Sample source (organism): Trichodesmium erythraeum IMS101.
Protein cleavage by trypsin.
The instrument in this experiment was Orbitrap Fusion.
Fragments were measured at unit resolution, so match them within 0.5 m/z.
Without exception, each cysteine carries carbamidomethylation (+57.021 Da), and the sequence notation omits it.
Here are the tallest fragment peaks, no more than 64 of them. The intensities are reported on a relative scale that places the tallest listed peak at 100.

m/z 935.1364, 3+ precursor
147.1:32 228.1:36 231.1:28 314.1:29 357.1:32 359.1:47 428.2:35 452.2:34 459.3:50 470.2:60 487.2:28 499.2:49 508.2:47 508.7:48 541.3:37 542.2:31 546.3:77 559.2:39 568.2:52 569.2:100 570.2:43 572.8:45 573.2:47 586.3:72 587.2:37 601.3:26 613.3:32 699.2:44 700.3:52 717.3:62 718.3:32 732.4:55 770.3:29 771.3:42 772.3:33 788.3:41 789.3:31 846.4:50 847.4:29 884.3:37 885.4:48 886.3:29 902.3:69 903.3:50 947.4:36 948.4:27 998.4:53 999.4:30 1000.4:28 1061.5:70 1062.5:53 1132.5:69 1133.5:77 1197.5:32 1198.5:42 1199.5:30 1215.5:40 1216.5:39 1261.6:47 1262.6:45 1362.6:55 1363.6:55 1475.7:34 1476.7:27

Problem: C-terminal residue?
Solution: Lysine [K].

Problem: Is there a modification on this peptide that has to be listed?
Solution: No, nothing to report.

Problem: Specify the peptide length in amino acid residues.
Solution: 25 residues.

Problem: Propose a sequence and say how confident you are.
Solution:
- QTEQVMANLEAILTEANTNWSNVVK - confident, 99%

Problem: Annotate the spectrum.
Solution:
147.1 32 y1
228.1 36 y2-H2O
231.1 28 ?
314.1 29 ?
357.1 32 ?
359.1 47 b3
428.2 35 ?
452.2 34 ?
459.3 50 y4
470.2 60 ?
487.2 28 b4
499.2 49 ?
508.2 47 ?
508.7 48 ?
541.3 37 ?
542.2 31 ?
546.3 77 y5
559.2 39 ?
568.2 52 b5-H2O
569.2 100 ?
570.2 43 ?
572.8 45 ?
573.2 47 ?
586.3 72 b5
587.2 37 b5 13C
601.3 26 ?
613.3 32 ?
699.2 44 ?
700.3 52 ?
717.3 62 b6
718.3 32 b6 13C
732.4 55 y6
770.3 29 b7-H2O
771.3 42 ?
772.3 33 ?
788.3 41 b7
789.3 31 ?
846.4 50 y7
847.4 29 y7 13C
884.3 37 b8-H2O
885.4 48 ?
886.3 29 ?
902.3 69 b8
903.3 50 b8 13C
947.4 36 y8
948.4 27 y8 13C
998.4 53 ?
999.4 30 ?
1000.4 28 ?
1061.5 70 y9
1062.5 53 y9 13C
1132.5 69 y10
1133.5 77 ?
1197.5 32 b11-H2O
1198.5 42 ?
1199.5 30 ?
1215.5 40 b11
1216.5 39 ?
1261.6 47 y11
1262.6 45 y11 13C
1362.6 55 y12
1363.6 55 y12 13C
1475.7 34 y13
1476.7 27 y13 13C

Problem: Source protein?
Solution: Putative endoribonuclease L-PSP (Tery_2416, Q112E1), residues 54 to 78.

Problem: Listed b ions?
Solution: b3, b4, b5, b6, b7, b8 and b11.

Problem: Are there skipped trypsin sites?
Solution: Missed sites: 0.

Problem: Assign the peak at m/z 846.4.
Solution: Ion: y7. m/z: 846.4. Corresponds to the last 7 residues (NWSNVVK), charge 1+.